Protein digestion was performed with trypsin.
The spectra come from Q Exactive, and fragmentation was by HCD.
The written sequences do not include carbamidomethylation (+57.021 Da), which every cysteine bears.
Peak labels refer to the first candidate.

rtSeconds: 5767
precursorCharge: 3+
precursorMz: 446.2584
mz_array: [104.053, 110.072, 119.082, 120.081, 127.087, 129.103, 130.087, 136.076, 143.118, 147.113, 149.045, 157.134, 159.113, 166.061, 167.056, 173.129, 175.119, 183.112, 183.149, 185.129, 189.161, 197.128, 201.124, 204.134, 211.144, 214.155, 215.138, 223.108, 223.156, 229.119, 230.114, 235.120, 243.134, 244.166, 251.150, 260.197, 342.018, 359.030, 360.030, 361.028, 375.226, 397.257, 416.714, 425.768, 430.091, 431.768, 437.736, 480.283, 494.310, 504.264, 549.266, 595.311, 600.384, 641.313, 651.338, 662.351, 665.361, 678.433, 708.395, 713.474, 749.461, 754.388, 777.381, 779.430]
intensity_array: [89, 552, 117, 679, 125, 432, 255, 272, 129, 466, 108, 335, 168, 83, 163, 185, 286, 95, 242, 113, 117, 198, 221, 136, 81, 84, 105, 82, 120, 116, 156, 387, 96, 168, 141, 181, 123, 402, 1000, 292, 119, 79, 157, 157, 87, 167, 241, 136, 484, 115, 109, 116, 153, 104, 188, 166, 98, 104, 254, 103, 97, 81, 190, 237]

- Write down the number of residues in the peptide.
  Its length is 13 residues.

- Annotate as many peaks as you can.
  110.072: imm(H), 129.103: y1-18, 130.087: y1-17, 147.113: y1, 230.114: b2, 260.197: y2, 397.257: y3, 494.310: y4, 678.433: y6, 749.461: y7

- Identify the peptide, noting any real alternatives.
  1) TQASVTAAIPHLK [99%]

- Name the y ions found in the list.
  y1, y2, y3, y4, y6 and y7.

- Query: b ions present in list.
  b2.

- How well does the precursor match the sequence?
  theoretical_mz=446.2576; error=+1.7 ppm.

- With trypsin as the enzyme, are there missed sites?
  No missed sites.